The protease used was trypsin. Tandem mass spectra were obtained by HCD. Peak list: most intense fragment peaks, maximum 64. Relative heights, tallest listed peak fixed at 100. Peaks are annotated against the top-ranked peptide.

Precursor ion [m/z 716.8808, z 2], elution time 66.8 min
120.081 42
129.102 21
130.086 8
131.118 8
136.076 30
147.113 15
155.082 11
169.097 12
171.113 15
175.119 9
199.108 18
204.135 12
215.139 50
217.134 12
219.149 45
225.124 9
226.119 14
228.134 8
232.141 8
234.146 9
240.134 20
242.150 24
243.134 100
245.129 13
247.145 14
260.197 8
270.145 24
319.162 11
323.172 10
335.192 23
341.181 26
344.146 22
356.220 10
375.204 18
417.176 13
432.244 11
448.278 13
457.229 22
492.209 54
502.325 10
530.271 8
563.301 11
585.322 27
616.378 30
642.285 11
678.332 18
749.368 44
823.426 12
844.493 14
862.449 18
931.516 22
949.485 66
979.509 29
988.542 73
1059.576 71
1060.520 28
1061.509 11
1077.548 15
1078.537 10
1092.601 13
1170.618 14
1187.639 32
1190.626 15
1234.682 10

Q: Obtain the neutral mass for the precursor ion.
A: 1431.747 Da, which is the difference m/z − 1.00728 multiplied by 2.

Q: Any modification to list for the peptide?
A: No modifications to list.

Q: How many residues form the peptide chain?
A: Residue count: 13.

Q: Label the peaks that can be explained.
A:
ion	m/z
y1 +K	147.113
y2 +S	234.146
y3 +T	335.192
y4 +I	448.278
y5 +D	563.301
y6 +D	678.332
y7 +A	749.368
y8 +I	862.449
y9 +S	949.485
y10 +Q	1077.548
y11 +I	1190.626
b2 +LE	243.134
b3 +I	356.220
y1-18	129.102
y1-17	130.086
y10-17	1060.520
y10-18^2+	530.271
b2-18	225.124
a2	215.139
int. DDI	344.146

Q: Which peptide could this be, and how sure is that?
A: LEIQSIADDITSK - 0.99

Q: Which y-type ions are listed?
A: y1, y2, y3, y4, y5, y6, y7, y8, y9, y10 and y11.